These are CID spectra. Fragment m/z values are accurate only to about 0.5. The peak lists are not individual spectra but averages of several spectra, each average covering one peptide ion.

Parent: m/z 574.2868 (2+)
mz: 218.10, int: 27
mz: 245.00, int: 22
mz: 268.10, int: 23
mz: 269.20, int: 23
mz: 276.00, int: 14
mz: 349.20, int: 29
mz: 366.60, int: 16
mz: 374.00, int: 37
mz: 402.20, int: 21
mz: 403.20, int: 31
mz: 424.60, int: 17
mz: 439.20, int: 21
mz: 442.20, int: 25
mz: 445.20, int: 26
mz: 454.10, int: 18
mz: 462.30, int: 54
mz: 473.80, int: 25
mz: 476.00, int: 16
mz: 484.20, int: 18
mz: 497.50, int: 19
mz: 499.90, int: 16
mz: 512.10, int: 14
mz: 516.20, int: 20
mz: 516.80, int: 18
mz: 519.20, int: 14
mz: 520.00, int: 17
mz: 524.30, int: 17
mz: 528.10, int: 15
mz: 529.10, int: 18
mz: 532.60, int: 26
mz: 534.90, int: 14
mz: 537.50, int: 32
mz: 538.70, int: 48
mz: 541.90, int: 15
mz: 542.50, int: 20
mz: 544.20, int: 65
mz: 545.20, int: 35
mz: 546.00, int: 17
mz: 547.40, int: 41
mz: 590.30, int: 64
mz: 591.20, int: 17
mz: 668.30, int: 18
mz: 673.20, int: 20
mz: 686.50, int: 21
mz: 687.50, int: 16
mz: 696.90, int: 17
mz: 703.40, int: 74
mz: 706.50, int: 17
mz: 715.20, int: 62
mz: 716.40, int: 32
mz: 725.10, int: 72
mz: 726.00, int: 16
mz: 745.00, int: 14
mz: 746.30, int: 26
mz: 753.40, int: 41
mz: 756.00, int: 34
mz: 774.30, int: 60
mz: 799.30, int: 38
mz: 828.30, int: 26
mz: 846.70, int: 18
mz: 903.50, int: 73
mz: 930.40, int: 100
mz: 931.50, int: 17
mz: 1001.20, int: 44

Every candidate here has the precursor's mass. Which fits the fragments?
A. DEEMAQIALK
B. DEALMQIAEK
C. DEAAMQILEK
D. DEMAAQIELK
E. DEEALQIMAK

Answer: E

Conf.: near certain
Annotation:
218.10  y2
349.20  y3
462.30  y4
590.30  y5
703.40  y6
774.30  y7
903.50  y8
516.80  y9++
245.00  b2
374.00  b3
799.30  b7
930.40  b8
668.30  b6-H2O
445.20  b4 or y4-NH3
591.20  y5 M+1
931.50  b8 M+1